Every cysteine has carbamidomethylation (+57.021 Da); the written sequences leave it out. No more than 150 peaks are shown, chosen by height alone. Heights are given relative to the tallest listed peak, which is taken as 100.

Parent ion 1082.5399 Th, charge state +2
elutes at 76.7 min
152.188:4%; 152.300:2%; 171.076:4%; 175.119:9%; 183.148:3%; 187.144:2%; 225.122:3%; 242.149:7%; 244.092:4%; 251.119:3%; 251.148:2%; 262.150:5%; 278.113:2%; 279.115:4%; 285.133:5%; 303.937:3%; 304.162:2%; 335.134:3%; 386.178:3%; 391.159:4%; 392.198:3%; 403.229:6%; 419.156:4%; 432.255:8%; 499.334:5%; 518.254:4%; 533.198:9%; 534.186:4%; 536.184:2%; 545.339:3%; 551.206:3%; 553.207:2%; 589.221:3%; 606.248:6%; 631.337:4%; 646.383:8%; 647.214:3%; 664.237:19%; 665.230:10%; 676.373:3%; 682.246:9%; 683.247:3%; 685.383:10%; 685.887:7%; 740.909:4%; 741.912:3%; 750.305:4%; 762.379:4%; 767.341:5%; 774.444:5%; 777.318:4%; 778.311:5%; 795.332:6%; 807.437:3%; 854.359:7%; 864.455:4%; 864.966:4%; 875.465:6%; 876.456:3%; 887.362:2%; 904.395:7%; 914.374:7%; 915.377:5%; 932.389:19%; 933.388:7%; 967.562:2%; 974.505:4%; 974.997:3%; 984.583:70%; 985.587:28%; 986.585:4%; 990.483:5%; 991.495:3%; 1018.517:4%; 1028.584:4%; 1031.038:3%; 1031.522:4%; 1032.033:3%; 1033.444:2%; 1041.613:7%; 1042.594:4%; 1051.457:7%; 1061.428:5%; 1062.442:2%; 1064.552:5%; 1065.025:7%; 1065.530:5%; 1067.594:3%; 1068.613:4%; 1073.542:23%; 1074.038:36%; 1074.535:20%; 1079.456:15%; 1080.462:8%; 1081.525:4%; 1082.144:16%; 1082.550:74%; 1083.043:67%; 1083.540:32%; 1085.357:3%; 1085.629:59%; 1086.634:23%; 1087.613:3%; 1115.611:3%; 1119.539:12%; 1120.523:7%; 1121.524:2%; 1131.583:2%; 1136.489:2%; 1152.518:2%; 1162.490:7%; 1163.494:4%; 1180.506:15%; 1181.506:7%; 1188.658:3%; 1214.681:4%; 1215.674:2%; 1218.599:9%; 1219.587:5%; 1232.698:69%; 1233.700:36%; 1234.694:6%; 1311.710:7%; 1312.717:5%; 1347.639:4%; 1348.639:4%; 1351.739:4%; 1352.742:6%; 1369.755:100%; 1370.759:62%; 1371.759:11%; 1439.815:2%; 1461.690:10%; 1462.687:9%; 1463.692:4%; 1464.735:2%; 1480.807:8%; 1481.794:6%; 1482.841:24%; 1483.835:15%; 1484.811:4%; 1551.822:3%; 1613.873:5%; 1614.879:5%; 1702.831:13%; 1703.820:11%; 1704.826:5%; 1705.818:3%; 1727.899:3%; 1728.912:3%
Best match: ESGYNMIHFTPLQTLGLSR
ID confidence: good, 90%
PTMs: none
Chemical formula: C96H150N26O29S
Theoretical neutral mass: 2163.0783 Da
Precursor mass error: -6.0 ppm
Explained intensity: 75%
Cleavages seen: 14 of 18
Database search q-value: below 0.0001
Protein: Glycogen debranching enzyme (Agl, F8VPN4)
Position in protein: 152-170
Organism: Mus musculus
Order not shown by the fragments: E1-S2, G3-Y4, P11-L12, G16-L17
Fragment matches: 175.119 y1, 242.149 int. LQ, 251.148 int. IH, 262.150 y2, 278.113 int. YN, 285.133 int. HF, 335.134 int. GYN, 386.178 int. HFT, 419.156 b4-H2O, 432.255 y4, 533.198 b5-H2O, 534.186 b5-NH3, 545.339 y5, 551.206 b5, 646.383 y6, 664.237 b6-H2O, 665.230 b6-NH3, 676.373 y12-H2O++, 682.246 b6, 683.247 b6 iso1, 685.383 y12++, 685.887 y12++ iso1, 767.341 a7, 774.444 y7, 777.318 b7-H2O, 778.311 b7-NH3, 795.332 b7, 807.437 y14++, 864.455 y15++, 904.395 a8, 914.374 b8-H2O, 915.377 b8-H2O iso1, 932.389 b8, 933.388 b8 iso1, 967.562 y9-NH3, 974.505 y17++, 984.583 y9, 985.587 y9 iso1, 986.585 y9 iso2, 1051.457 a9, 1068.613 y10-NH3, 1073.542 p-H2O++, 1074.038 p-NH3++, 1074.535 p-NH3++ iso1, 1079.456 b9, 1080.462 b9 iso1, 1082.550 p++, 1083.043 p++ iso1, 1083.540 p++ iso2, 1085.629 y10, 1086.634 y10 iso1, 1162.490 b10-H2O, 1163.494 b10-H2O iso1, 1180.506 b10, 1181.506 b10 iso1, 1214.681 y11-H2O, 1215.674 y11-H2O iso1, 1232.698 y11, 1233.700 y11 iso1, 1234.694 y11 iso2, 1351.739 y12-H2O, 1352.742 y12-NH3, 1369.755 y12, 1370.759 y12 iso1, 1371.759 y12 iso2, 1482.841 y13, 1483.835 y13 iso1, 1613.873 y14, 1614.879 y14 iso1, 1727.899 y15, 1728.912 y15 iso1

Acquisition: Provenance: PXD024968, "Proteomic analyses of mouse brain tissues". Sample origin: Mus musculus. Digestion enzyme: trypsin. Note that the data were acquired on Q Exactive HF with HCD fragmentation.